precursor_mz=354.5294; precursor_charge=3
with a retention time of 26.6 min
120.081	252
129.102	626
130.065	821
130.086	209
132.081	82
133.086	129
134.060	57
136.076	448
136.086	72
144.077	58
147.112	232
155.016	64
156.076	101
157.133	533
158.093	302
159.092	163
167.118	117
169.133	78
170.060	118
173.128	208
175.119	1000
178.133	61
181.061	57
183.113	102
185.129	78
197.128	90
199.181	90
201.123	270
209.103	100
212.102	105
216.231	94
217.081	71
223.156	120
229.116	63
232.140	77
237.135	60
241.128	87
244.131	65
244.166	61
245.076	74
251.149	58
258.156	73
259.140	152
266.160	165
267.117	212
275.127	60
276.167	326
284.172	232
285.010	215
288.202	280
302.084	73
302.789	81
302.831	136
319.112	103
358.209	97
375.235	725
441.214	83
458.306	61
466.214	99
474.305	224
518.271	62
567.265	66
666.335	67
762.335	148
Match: KDGWTVVTR
How sure: 0.99
Modifications: none
Cleavages seen: 5 of 8
Source protein: Methionine aminopeptidase (map1, B4EVM1)
Species: Proteus mirabilis
Measured neutral mass: 1060.566 Da
Order not fixed by the main ion series: K1-D2, G3-T5
Fragment matches: y1-NH3 (158.093), W immonium (159.092), y1 (175.119), b2 (244.131), y2-H2O (258.156), y2-NH3 (259.140), y2 (276.167), y3-NH3 (358.209), y3 (375.235), y4 (474.305)

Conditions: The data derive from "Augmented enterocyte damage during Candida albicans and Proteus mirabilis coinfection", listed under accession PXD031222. Species in the dataset: Candida albicans and Proteus mirabilis HI4320. Recorded for this sample: strain: HI4320; medium: KBM cell culture medium; treatment: none (unconditioned medium); time: 5 h. The peptides result from digestion with trypsin. The instrument used was Q Exactive HF.